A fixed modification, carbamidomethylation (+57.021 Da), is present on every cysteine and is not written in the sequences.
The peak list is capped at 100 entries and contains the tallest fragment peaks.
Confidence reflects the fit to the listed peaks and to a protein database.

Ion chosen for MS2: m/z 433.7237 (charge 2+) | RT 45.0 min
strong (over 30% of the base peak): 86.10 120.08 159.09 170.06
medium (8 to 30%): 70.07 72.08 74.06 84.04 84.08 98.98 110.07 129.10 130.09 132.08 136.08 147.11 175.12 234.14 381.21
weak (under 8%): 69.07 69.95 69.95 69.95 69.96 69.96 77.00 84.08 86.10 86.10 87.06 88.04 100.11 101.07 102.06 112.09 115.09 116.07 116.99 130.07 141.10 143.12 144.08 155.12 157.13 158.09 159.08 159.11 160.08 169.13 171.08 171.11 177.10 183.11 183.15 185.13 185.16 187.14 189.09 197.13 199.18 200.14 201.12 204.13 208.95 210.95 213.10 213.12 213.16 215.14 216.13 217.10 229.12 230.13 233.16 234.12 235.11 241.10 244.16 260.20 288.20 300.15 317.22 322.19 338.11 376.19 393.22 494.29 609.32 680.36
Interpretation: WADIFSK
Probability correct: 0.99
Modified residues: none
Molecular formula: C42H59N9O11
Monoisotopic mass: 865.4334 Da
Precursor mass error: -0.6 ppm
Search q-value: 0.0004
Protein's organism: Homo sapiens
Fragment annotation:
- 84.08: immonium K-17
- 86.10: immonium L/I
- 88.04: immonium D
- 120.08: immonium F
- 129.10: y1-18
- 130.09: y1-17
- 147.11: y1
- 159.09: immonium W
- 216.13: y2-18
- 230.13: a2
- 234.14: y2
- 300.15: int. ADI
- 376.19: int. DIF
- 381.21: y3
- 494.29: y4
- 609.32: y5
- 680.36: y6

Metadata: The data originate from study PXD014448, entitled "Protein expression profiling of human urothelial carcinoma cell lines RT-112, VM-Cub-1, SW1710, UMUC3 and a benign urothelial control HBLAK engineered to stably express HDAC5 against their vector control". The material is from Homo sapiens. Sample conditions: strain: UM-UC-3; material: cultured cells; genotype: HDAC5 overexpression (lentiviral); health: urothelial carcinoma; medium: DMEM GlutaMAX with 10% fetal calf serum. The digesting enzyme was trypsin. The instrument was Q Exactive, and the fragmentation method was HCD.